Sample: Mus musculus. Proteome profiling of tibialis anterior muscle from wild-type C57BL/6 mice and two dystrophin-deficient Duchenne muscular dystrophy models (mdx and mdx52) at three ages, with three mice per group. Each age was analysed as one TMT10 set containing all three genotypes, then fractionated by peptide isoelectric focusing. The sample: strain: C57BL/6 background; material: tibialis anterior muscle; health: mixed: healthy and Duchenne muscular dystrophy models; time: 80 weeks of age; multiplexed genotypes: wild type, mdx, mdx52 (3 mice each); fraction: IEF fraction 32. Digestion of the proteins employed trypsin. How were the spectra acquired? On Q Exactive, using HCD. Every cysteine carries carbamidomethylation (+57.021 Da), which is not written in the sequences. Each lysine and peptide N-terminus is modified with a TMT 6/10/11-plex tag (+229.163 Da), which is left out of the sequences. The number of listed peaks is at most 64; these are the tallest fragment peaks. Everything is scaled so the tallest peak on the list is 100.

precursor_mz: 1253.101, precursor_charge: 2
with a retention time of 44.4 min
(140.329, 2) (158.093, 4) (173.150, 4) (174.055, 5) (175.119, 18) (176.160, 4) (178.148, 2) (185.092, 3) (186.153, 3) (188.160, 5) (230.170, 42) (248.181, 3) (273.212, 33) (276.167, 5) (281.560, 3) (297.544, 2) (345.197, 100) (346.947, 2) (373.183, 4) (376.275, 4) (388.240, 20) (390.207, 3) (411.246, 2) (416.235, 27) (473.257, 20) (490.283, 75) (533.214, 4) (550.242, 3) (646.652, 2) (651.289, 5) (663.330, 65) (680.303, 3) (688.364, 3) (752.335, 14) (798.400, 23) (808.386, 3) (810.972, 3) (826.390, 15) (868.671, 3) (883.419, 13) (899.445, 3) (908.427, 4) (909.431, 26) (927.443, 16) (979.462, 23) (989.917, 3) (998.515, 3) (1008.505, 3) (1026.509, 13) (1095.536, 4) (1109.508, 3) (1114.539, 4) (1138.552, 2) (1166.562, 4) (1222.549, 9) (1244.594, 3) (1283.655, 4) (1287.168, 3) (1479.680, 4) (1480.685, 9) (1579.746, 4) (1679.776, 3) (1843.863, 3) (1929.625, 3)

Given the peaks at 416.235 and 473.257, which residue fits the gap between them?
The interval measures 57.022 and matches glycine (G), residue mass 57.021.

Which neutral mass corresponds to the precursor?
Result 2504.187 Da; calc: (m/z − 1.00728) × 2.

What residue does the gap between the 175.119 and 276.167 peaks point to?
Spacing 101.048 -> threonine (T), residue mass 101.048.

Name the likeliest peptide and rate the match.
DAGW[Trp->Kynurenin]YTVSAVNEAGVTTCNTR
Match confidence: good, 90%
Other candidates: nothing close

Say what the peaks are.
345.197 (b(1)), 663.330 (b(4)), 230.170 (tag ion), 416.235 (b(2)), 909.431 (b(6)-H2O), 979.462 (y(9)), 798.400 (a(5)), 388.240 (a(2)), 473.257 (b(3)), 175.119 (y(1)), 927.443 (b(6)), 826.390 (b(5)), 752.335 (y(6)), 1026.509 (b(7)), 1222.549 (y(11)), 276.167 (y(2)), 651.289 (y(5)), 908.427 (y(8)), 158.093 (y(1)-NH3), 1479.680 (y(14)), 1095.536 (b(8)-H2O), 1283.655 (b(10)), 373.183 (y(3)-NH3), 1166.562 (b(9)-H2O), 533.214 (y(4)-NH3), 1008.505 (b(7)-H2O), 899.445 (a(6)), 390.207 (y(3)), 550.242 (y(4)), 808.386 (b(5)-H2O), 998.515 (a(7)), 1244.594 (parent-NH3²⁺)

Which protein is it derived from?
Myotilin (Myot, Q9JIF9), residues 415 to 435.

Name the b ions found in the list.
b1, b2, b3, b4, b5, b6, b7 and b10.

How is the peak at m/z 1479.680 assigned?
The peak at m/z 1479.680 comes from y(14), that is, the last 14 residues (SAVNEAGVTTCNTR), charge 1+.